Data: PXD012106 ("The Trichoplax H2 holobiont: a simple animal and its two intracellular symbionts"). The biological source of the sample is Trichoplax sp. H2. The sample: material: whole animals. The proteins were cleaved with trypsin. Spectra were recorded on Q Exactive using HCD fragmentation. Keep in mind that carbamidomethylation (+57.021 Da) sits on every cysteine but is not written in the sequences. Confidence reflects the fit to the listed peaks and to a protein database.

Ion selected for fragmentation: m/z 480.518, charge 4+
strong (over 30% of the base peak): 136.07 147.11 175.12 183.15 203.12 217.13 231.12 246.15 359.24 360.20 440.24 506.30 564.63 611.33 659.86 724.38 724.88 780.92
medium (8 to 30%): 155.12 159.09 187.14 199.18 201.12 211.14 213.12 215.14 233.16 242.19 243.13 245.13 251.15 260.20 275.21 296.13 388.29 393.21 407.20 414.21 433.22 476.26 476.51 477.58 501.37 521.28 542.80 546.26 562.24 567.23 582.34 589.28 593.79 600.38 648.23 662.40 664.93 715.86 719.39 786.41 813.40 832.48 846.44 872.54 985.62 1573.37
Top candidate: KVMIEPHRHEGVFIAR, 0.99
Monoisotopic mass: 1918.0360 Da | Bond coverage: 10 of 15 | Source protein: rRNA 2'-O-methyltransferase fibrillarin (TRIADDRAFT_64190, B3S5V8) | Observed mass: 1918.043 Da | Order not shown by the fragments: K1-V2, M3-I4, R8-E10, G11-V12
Interpreted peaks: {"175.12": "y1", "203.12": "internal VM-CO", "211.14": "b2-NH3", "215.14": "internal IE-CO", "217.13": "internal MI-CO", "231.12": "internal VM", "243.13": "internal IE", "245.13": "internal MI", "246.15": "y2", "359.24": "y3", "440.24": "y11(3+)", "476.26": "precursor-NH3(4+)", "476.51": "precursor-NH3(4+) isotope", "506.30": "y4", "542.80": "y9(2+)", "564.63": "y14(3+)", "611.33": "y10(2+)", "659.86": "y11(2+)", "662.40": "y6", "715.86": "y12-NH3(2+)", "724.38": "y12(2+)", "724.88": "y12(2+) isotope", "846.44": "y14(2+)"}